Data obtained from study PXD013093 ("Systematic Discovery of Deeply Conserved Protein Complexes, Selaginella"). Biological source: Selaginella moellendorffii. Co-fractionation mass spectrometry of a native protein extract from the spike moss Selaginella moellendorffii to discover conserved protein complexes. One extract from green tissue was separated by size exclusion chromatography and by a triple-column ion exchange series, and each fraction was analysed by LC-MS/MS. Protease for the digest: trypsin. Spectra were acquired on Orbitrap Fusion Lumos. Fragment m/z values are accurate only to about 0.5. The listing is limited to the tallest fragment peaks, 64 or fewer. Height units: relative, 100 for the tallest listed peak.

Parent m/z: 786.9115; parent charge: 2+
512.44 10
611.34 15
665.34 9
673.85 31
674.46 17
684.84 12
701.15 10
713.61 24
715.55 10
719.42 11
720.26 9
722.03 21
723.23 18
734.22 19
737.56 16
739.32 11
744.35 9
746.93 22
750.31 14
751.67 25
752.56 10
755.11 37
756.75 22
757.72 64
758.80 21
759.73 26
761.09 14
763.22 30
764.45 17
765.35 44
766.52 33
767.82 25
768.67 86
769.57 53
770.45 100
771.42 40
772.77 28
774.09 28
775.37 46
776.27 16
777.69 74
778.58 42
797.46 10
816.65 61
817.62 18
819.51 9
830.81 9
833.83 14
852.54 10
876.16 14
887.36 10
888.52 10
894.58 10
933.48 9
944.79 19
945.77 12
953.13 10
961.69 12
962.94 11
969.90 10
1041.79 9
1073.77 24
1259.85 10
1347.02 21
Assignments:
mz,ion
777.69,parent-H2O++
757.72,b7+
816.65,y8+
1073.77,y10+
758.80,b7+ isotope
1347.02,y13+
944.79,y9+
817.62,y8+ isotope
945.77,y9+ isotope
1259.85,y12+
Putative IDs:
#1 IISGEEQPDSGTVLK [99%]
Molecular formula: C67H113N17O26 | Monoisotopic mass: 1571.8043 Da | Mass error: +2.7 ppm | Cleavages seen: 5 of 14 | Order taken from the database: G4-E5, P8-K15